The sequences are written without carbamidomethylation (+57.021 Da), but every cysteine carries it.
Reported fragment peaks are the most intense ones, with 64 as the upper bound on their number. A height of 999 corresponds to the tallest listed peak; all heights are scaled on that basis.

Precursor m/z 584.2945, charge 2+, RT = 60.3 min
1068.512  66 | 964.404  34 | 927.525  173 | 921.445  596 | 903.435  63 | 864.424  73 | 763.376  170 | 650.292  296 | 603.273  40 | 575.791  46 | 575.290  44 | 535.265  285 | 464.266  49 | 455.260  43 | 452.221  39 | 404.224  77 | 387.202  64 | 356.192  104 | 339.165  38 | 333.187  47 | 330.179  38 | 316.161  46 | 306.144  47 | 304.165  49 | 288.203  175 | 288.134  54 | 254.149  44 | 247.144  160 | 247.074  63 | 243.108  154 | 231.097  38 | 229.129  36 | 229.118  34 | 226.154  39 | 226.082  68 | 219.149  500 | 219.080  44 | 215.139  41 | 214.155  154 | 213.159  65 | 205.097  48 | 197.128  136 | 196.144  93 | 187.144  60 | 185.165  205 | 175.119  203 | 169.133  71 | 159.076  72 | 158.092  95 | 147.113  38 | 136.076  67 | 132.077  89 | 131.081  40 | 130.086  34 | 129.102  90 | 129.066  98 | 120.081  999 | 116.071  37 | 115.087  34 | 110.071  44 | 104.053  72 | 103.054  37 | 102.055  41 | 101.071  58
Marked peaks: y1 175.12; y3 333.19; y4 404.22; y5 535.27; y6 650.29; y7 763.38; y8 864.42; y9 921.45; y10 1068.51; b2 247.14; b3 304.17; y1-NH3 158.09; y3-NH3 316.16; y9-H2O 903.44; y9-H2O++ 452.22; b4-H2O 387.20; a2 219.15; prec-H2O++ 575.29; GT-CO internal 131.08; GT internal 159.08; TI-CO internal 187.14; TI-H2O internal 197.13; FG internal 205.10; TI internal 215.14; DM-CO internal 219.08; ID internal 229.12; DM internal 247.07; FGT-H2O internal 288.13; FGT internal 306.14; M immonium 104.05; F immonium 120.08; prec-H2O++ iso1 575.79
Shortlist:
  VFGTIDMASAR | 0.99
Modifications: none
Molecular formula: C50H82N14O16S
Monoisotopic mass: 1166.5754 Da
Precursor mass error: -0.8 ppm
Bond coverage: 9 of 10
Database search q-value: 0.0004
Source protein: BMA-CYC-1 (bma-cyc-1, A0A0K0IZY1)

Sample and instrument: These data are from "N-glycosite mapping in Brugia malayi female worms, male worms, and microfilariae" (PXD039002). The analysed material came from Brugia malayi. Sample conditions: material: microfilariae; time: microfilariae; treatment: PNGase F deglycosylation in 18O water; extract: total tryptic peptides (no enrichment). The peptides come from proteins digested with trypsin. Note that the data were acquired on Q Exactive with HCD fragmentation.